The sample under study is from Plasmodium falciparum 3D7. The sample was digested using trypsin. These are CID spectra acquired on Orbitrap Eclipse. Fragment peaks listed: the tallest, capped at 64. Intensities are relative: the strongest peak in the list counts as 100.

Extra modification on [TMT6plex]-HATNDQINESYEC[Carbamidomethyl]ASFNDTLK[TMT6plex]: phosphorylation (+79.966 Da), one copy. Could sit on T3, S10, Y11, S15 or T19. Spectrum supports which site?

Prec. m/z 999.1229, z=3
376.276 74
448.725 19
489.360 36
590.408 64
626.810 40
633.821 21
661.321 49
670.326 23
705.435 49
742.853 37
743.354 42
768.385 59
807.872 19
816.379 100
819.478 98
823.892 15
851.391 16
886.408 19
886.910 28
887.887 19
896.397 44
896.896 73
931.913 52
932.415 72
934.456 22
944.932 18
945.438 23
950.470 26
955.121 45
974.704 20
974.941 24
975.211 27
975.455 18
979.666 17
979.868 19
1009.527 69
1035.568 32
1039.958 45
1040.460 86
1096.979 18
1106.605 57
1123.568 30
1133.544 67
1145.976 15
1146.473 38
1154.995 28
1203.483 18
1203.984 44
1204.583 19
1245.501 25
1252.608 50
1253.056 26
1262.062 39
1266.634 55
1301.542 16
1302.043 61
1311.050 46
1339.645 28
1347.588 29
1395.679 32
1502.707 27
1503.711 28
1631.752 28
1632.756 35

Evidence: b12++ at 816.379, b14++ at 931.913 and y7 at 1133.544. Fits S15. Does not fit Y11. ion(s): y3 at 590.408, y4 at 705.435 and y5 at 819.478 | fits: S15 | does not fit: T19. S15 accounts for b12++ at 816.379, b14++ at 931.913 and y7 at 1133.544, which S10 cannot do. Site assignment: S15 ([TMT6plex]-HATNDQINESYEC[Carbamidomethyl]AS[Phospho]FNDTLK[TMT6plex]).

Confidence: 99%
Annotated peaks: y1 376.276, y2 489.360, y3 590.408, y4 705.435, y5 819.478, y7 1133.544, y8 1204.583, b5 768.385, b6++ 448.725, b7 1009.527, b8 1123.568, b9 1252.608, b9++ 626.810, b10 1339.645, b10++ 670.326, b11 1502.707, b12 1631.752, b12++ 816.379, b13++ 896.397, b14++ 931.913, b17++ 1145.976, b18++ 1203.483, y7-H3PO4 1035.568, y8-H3PO4 1106.605, y9-H3PO4 1266.634, y9-NH3 1347.588, y9-H3PO4++ 633.821, y10-H3PO4 1395.679, y14-H3PO4++ 944.932, b10-H2O++ 661.321, b11-H2O++ 742.853, b12-NH3++ 807.872, b13-NH3++ 887.887, b16-H3PO4++ 1039.958, b17-H3PO4++ 1096.979, b19-NH3++ 1245.501, b20-H2O++ 1301.542, b20-NH3++ 1302.043, b11-H2O++ isotope 743.354, b13++ isotope 896.896, b14++ isotope 932.415, y14-H3PO4++ isotope 945.438, b16-H3PO4++ isotope 1040.460, b17++ isotope 1146.473, b18++ isotope 1203.984, b11 isotope 1503.711, b12 isotope 1632.756